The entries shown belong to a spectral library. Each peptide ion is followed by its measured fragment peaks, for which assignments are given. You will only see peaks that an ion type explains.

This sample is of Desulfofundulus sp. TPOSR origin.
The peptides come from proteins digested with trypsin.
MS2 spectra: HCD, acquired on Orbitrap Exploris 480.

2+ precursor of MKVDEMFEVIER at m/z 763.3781
102.0553 [3.24] (imm. E)
104.0531 [14.39] (imm. M)
120.0814 [6.46] (imm. F)
175.1202 [9.85] (y(1))
243.1182 [5.79] (b(2)-NH3)
260.1438 [29.79] (b(2))
304.1631 [3.96] (y(2))
341.2044 [8.83] (b(3)-H2O)
343.2000 [3.40] (int(KVD))
359.2124 [27.21] (b(3))
417.2493 [5.12] (y(3))
474.2383 [8.70] (b(4))
516.3146 [13.03] (y(4))
603.2883 [5.26] (b(5))
645.3598 [8.90] (y(5))
697.8569 [27.32] (y(11)²⁺)
734.3297 [5.11] (b(6))
754.3777 [4.62] (precursor-H2O²⁺)
754.8718 [4.93] (precursor-NH3²⁺)
792.4313 [29.03] (y(6))
923.4718 [29.73] (y(7))
1052.5139 [29.93] (y(8))
1109.5017 [4.51] (b(9))
1167.5411 [79.02] (y(9))
1266.6121 [100.00] (y(10))
1394.7087 [4.85] (y(11))
P(correct): 99%

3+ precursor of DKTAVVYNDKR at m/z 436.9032
136.0762 [68.51] (imm. Y)
173.0929 [38.18] (b(3)²⁺)
175.1190 [40.07] (y(1))
226.1201 [32.83] (b(2)-H2O)
272.1627 [26.67] (int(TAV))
303.2149 [59.41] (y(2))
348.1794 [24.24] (y(5)²⁺)
397.7142 [16.83] (y(6)²⁺)
416.2190 [10.00] (b(4))
418.2452 [12.48] (y(3))
431.2349 [15.63] (precursor-NH3³⁺)
447.2479 [18.46] (y(7)²⁺)
482.7737 [9.82] (y(8)²⁺)
497.2708 [10.72] (b(5)-H2O)
515.2828 [42.38] (b(5))
532.2870 [44.61] (y(4))
614.3568 [23.25] (b(6))
678.3264 [18.08] (y(5)-NH3)
695.3499 [100.00] (y(5))
794.4163 [52.12] (y(6))
893.4932 [22.81] (y(7))
P(correct): 98%